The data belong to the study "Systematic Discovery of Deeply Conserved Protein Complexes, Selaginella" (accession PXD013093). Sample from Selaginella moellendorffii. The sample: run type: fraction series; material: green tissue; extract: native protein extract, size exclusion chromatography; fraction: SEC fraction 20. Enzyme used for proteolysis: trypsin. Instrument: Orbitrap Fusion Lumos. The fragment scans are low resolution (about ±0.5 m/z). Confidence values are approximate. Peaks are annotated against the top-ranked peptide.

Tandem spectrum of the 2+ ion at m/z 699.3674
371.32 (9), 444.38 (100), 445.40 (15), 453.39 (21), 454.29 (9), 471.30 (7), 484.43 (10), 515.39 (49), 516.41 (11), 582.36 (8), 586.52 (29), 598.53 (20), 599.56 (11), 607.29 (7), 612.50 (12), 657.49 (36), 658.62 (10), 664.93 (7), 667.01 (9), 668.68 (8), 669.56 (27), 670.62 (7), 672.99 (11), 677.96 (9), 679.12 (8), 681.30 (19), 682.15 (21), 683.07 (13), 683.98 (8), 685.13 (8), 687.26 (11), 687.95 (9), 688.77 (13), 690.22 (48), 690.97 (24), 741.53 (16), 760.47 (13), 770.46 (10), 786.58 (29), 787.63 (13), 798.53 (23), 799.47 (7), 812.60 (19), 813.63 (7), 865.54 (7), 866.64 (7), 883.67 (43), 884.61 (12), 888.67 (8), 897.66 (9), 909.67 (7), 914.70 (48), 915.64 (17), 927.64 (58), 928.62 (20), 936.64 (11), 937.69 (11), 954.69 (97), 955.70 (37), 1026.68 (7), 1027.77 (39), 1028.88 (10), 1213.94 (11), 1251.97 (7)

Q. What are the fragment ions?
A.
- b4, 371.32
- y4, 444.38
- y4 iso1, 445.40
- b5, 484.43
- y5, 515.39
- y5 iso1, 516.41
- y6, 586.52
- b6, 612.50
- y7, 657.49
- y7 iso1, 658.62
- precursor-18^2, 690.22
- b7, 741.53
- y8, 786.58
- y8 iso1, 787.63
- b8, 812.60
- b8 iso1, 813.63
- b9-18, 865.54
- b9-17, 866.64
- b9, 883.67
- b9 iso1, 884.61
- y9, 914.70
- y9 iso1, 915.64
- b10-18, 936.64
- b10, 954.69
- b10 iso1, 955.70
- y10, 1027.77
- y10 iso1, 1028.88
- b13, 1251.97

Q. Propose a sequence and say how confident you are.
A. {"ALGEIQEAAAPAEK": "99%"}

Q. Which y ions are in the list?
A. y4, y5, y6, y7, y8, y9 and y10.

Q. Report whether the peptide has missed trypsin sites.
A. No.